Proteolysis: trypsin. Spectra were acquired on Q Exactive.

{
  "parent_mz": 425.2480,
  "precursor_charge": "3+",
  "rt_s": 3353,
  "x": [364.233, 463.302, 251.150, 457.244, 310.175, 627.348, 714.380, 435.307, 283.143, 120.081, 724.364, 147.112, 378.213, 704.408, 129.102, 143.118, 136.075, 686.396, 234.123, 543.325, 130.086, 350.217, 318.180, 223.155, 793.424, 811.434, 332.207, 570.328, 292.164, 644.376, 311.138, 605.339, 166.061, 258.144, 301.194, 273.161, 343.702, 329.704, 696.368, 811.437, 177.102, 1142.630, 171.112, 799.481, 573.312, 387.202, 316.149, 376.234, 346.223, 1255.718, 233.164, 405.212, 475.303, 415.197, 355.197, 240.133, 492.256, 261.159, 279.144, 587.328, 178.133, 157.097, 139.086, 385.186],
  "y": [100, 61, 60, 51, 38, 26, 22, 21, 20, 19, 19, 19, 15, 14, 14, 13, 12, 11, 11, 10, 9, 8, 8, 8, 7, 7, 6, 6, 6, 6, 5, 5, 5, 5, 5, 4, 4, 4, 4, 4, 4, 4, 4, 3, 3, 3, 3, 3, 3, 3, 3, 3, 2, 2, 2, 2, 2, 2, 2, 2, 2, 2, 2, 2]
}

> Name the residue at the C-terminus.
Lysine, written K.

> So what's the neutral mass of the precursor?
With 1.00728 as the proton mass, (m/z − 1.00728) × 3 = 1272.722 Da.

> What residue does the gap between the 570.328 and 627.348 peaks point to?
Taking the difference yields 57.020, in agreement with glycine (G), residue mass 57.021.

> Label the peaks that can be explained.
147.112 = y1; 310.175 = y2; 457.244 = y3; 570.328 = y4; 627.348 = y5; 714.380 = y6; 811.434 = y7; 251.150 = b2; 364.233 = b3; 463.302 = b4; 704.408 = b7; 129.102 = y1-H2O; 130.086 = y1-NH3; 292.164 = y2-H2O; 696.368 = y6-H2O; 793.424 = y7-H2O; 1142.630 = y10-H2O; 346.223 = b3-H2O; 686.396 = b7-H2O; 343.702 = b7-H2O²⁺; 799.481 = b8-H2O; 223.155 = a2; 435.307 = a4; 143.118 = GI-CO internal; 171.112 = GI internal; 233.164 = IF-CO internal; 240.133 = SGI-H2O internal; 258.144 = SGI internal; 261.159 = IF internal; 283.143 = FY-CO internal; 311.138 = FY internal; 318.180 = GIF internal; 350.217 = HLV internal; 355.197 = PSGI internal; 405.212 = SGIF internal; 120.081 = imm. F; 136.075 = imm. Y

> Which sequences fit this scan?
* LHLVPSGIFYK | 99%

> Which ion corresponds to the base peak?
The peak at m/z 364.233 comes from b3, that is, the first 3 residues (LHL), charge 1+.